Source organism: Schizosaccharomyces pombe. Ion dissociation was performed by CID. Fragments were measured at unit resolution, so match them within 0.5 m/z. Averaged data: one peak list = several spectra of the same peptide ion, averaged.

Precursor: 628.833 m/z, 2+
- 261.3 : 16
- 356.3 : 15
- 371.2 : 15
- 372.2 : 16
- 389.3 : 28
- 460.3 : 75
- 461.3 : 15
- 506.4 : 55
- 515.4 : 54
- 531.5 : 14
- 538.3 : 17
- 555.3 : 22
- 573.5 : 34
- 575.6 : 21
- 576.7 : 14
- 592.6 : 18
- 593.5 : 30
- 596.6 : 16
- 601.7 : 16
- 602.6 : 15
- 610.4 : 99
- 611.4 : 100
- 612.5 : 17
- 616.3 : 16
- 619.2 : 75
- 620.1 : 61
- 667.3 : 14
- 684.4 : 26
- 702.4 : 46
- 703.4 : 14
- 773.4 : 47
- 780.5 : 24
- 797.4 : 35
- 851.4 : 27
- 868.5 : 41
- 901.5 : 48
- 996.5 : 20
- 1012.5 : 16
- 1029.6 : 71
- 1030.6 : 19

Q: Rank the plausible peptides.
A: NIQQAELAQNK
Chance of being right: 0.99

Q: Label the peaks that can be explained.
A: y(2) at 261.3; y(3) at 389.3; y(4) at 460.3; y(5) at 573.5; y(6) at 702.4; y(7) at 773.4; y(8) at 901.5; y(9) at 1029.6; y(9)++ at 515.4; b(3) at 356.3; b(5) at 555.3; b(6) at 684.4; b(7) at 797.4; b(8) at 868.5; b(9) at 996.5; y(3)-H2O at 371.2; y(3)-NH3 at 372.2; y(9)-NH3 at 1012.5; b(5)-NH3 at 538.3; b(6)-NH3 at 667.3; b(7)-NH3 at 780.5; b(8)-NH3 at 851.4; y(4) isotope at 461.3; y(6) isotope at 703.4; y(9) isotope at 1030.6

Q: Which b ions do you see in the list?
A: b3, b5, b6, b7, b8 and b9.